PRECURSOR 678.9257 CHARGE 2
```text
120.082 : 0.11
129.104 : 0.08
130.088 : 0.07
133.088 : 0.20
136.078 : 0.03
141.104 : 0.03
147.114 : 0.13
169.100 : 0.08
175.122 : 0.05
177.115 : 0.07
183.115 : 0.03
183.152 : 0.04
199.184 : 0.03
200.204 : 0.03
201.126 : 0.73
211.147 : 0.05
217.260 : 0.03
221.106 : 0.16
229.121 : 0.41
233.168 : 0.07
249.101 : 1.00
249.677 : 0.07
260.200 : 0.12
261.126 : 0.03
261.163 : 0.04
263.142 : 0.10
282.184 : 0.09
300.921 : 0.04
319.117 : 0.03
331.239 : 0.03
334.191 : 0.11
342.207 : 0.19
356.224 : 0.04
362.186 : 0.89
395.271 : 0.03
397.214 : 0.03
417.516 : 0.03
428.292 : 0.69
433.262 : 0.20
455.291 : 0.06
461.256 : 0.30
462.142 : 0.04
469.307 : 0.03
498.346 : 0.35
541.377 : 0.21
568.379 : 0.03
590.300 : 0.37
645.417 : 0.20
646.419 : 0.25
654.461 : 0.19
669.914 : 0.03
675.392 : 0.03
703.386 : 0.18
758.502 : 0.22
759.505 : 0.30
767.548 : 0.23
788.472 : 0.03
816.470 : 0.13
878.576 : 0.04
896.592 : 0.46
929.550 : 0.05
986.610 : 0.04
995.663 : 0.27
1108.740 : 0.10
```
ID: [Gln->pyro-Glu]-QHLVEIILPALK (0.99)
Modified residues: cyclisation to pyroglutamate on the N-terminus
Chemical formula: C65H109N15O16
Calculated monoisotopic mass: 1355.8177 Da
Precursor mass error: +14.1 ppm
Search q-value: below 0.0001
Residues the ladder does not order: Q1-H2
Fragment annotation:
249.101	b2
362.186	b3
201.126	internal-VE-CO
428.292	y4
896.592	y8
229.121	internal-VE
590.300	b5
461.256	b4
995.663	y9
767.548	y7
541.377	y5
433.262	a4
654.461	y6
342.207	internal-LVE
703.386	b6
221.106	a2
816.470	b7
147.114	y1
260.200	y2
334.191	a3
1108.740	y10
282.184	internal-LPA
129.104	y1-H2O
169.100	internal-PA
130.088	y1-NH3
455.291	internal-LVEI
929.550	b8
211.147	internal-LP
356.224	internal-EII
878.576	y8-H2O
183.152	internal-LP-CO
469.307	internal-EIIL
141.104	internal-PA-CO
788.472	a7
395.271	internal-ILPA
669.914	prec-H2O++
675.392	a6
331.239	y3

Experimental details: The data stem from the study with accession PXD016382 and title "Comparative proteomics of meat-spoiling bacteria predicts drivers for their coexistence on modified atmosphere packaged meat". The sample: material: bacterial cells; medium: meat simulation medium; time: exponential growth phase. Proteolysis: trypsin. Fragmentation by HCD; spectra measured on Q Exactive HF-X.